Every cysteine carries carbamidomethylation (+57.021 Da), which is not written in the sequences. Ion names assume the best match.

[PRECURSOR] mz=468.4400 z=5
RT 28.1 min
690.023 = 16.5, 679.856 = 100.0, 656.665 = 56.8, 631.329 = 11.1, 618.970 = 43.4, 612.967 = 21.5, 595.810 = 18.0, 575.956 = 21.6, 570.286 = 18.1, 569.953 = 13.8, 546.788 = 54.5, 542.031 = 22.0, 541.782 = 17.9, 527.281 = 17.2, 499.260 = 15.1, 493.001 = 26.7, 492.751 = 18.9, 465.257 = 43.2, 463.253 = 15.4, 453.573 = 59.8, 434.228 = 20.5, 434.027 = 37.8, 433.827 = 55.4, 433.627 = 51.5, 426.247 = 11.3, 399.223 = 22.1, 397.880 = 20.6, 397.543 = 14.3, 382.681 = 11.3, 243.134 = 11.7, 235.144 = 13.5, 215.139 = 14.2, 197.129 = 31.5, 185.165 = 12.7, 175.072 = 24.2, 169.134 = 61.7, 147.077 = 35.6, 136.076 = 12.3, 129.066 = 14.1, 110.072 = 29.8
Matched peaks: 426.247 is y4, 399.223 is y8^2, 463.253 is y9^2, 527.281 is y10^2, 595.810 is y11^2, 397.543 is y11^3, 631.329 is y12^2, 679.856 is y13^2, 453.573 is y13^3, 499.260 is y14^3, 575.956 is y16^3, 618.970 is y17^3, 656.665 is y18^3, 433.627 is y20^5, 175.072 is b2, 147.077 is a2, 129.066 is GA internal, 169.134 is PV-CO internal, 197.129 is PV internal, 215.139 is LE-CO internal, 243.134 is LE internal, 110.072 is immonium H, 397.880 is y11^3 M+1, 433.827 is y20^5 M+1, 434.027 is y20^5 M+2, 434.228 is y20^5 M+3
Proposed peptide: SSPVLEETHPAHQQGASRPGPR
Confidence in the match: high, 99%
Mods: none
Elemental formula: C98H156N34O33
Theoretical neutral mass: 2337.1574 Da
Protein: Lysosomal alpha-glucosidase (GAA, P10253)
Residues: 45-66
Order not shown by the fragments: P3-V4, E7-T8, G15-R18, P19-R22

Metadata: Source species: Homo sapiens. Fragmentation mode: HCD.